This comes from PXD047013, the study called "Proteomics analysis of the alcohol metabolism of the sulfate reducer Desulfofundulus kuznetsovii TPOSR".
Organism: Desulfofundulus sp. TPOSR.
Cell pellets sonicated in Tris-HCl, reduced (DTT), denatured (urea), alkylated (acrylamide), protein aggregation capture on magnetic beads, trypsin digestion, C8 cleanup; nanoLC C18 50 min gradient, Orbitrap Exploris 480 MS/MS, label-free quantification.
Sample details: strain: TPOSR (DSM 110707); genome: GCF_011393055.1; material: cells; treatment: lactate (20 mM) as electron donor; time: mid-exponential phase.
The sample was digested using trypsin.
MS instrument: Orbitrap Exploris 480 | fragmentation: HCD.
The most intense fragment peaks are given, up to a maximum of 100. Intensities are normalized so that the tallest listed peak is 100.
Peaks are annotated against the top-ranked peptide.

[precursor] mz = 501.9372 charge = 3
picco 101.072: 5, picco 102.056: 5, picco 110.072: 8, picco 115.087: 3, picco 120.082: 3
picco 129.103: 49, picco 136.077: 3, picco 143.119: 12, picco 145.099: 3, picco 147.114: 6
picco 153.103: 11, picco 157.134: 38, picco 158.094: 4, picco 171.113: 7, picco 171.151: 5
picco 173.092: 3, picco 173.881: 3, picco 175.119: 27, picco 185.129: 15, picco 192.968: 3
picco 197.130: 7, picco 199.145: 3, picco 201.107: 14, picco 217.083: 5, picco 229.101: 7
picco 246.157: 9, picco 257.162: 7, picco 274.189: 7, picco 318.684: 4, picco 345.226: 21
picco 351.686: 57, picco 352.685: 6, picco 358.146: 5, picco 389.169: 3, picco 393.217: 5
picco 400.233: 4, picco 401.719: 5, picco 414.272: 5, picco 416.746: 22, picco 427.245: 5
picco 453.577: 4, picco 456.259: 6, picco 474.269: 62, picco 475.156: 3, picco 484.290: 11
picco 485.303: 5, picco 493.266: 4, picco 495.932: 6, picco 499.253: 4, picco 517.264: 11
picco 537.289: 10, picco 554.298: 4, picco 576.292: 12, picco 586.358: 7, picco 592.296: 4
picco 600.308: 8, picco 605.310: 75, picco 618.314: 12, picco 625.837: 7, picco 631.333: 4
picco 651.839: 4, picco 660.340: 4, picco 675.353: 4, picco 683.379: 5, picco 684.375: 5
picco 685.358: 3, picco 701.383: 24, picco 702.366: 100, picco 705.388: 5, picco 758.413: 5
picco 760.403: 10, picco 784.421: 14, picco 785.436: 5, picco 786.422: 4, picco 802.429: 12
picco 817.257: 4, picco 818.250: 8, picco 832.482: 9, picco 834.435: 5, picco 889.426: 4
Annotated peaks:
  175.119 y1
  246.157 y2
  345.226 y3
  474.269 y4
  605.310 y5
  702.366 y6
  351.686 y6(2+)
  660.340 y12(2+)
  185.129 b2
  414.272 b4
  485.303 b5
  586.358 b6
  701.383 b7
  802.429 b8
  401.719 b8(2+)
  158.094 y1-NH3
  456.259 y4-H2O
  683.379 b7-H2O
  784.421 b8-H2O
  157.134 a2
  495.932 precursor-H2O(3+)
  143.119 internal VA-CO
  145.099 internal TA-CO
  171.113 internal VA
  173.092 internal TA
  201.107 internal PM-CO
  217.083 internal TD
  229.101 internal PM
  358.146 internal PME
  389.169 internal TATD
  102.056 imm(E)
Likeliest peptide: ALKTATDTPMEVAR (99%)
PTMs: none
Formula: C63H110N18O22S
Theoretical neutral mass: 1502.7763 Da
Error: +9.0 ppm
Share of listed intensity explained: 62%
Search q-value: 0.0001
Precursor neutral mass: 1502.790 Da